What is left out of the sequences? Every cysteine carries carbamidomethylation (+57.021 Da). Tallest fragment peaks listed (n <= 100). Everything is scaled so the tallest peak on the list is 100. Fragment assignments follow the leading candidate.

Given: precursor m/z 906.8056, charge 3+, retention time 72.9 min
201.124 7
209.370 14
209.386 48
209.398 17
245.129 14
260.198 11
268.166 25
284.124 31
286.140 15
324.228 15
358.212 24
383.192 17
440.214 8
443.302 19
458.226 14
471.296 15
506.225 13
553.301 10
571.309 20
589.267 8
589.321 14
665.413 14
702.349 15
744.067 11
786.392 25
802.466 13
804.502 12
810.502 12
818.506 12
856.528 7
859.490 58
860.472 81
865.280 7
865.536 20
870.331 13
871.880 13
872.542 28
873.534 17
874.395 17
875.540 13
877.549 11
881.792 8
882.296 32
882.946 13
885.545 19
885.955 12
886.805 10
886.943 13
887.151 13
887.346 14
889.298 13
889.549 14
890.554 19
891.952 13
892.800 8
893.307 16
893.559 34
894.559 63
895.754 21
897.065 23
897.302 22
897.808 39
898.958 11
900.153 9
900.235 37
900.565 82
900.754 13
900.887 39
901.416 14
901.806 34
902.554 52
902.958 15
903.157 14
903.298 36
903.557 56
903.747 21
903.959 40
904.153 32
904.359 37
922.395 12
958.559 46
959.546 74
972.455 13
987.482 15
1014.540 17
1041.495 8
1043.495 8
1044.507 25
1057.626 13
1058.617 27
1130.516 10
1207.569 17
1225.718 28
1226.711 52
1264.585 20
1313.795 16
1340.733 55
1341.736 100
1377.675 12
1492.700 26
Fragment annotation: y2+ +IK 260.198, y7+ 802.466, y8+ +G 859.490, y9+ +V 958.559, y10+ +V 1057.626, y12+ +PA 1225.718, y13+ +D 1340.733, b2+ +LS 201.124, b5+ +GEA 458.226, b6+ +L 571.309, b7+ +M 702.349, b9+ +GD 874.395, b10+ +L 987.482, b11+ +G 1044.507, b12+ +Y 1207.569, b13+ +G 1264.585, b14+ +I 1377.675, b15+ +D 1492.700, b5-H2O+ 440.214, b6-H2O+ 553.301, y12+ isotope 1226.711, y13+ isotope 1341.736
Possible peptides:
#1 LSGEALMGDLGYGIDPAVVGTIAQEIK via the M+1 peak (prob. 0.75)
#2 LSGEALMGDLGYGIDPAVVGTIAQ[Deamidated]EIK (prob. 0.15)
Either deamidation, or the instrument picked a heavier isotope.
Source protein: Uridylate kinase (pyrH, P74457); Protein positions: 30-56; Organism: Synechocystis sp.; Observed mass: 2717.395 Da (M+1 peak)

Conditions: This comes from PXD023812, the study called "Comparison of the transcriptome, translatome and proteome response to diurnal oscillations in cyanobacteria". Organism(s): Synechocystis sp. PCC 6803 substr. GT-I. Sample details: strain: PCC 6803 substrain GT-I; material: cells; medium: BG-11; setting: turbidostat photobioreactor, artificial day-night light regime, 7% CO2. The digestion used trypsin. Spectra from Q Exactive HF, fragmentation method HCD.